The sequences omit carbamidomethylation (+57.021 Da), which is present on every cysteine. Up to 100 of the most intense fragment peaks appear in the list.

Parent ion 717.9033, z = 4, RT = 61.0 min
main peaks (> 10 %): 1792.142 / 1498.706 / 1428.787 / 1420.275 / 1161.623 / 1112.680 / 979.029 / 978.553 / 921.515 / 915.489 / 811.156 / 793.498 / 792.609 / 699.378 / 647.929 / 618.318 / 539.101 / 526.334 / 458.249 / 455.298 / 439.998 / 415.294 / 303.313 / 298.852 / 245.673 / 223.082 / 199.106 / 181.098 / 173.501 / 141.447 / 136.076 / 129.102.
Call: KLAAAAPVAPTAIVTAHADAIPTVEATAAR [60%]
Precursor neutral mass: 2867.584 Da
Fragment matches:
| m/z | ion |
|---|---|
| 455.298 | b5 |
| 458.249 | y9^2+ |
| 526.334 | b6 |
| 618.318 | y6 |
| 699.378 | y7-H2O |
| 793.498 | b9 |
| 915.489 | y9 |

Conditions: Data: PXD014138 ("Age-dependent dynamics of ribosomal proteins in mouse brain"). The biological source of the sample is Mus musculus. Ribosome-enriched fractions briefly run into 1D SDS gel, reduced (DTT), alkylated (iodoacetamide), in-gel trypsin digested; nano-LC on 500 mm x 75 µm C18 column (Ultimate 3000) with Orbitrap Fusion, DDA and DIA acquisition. The protease here was trypsin. Mass spectrometer used: Orbitrap Fusion.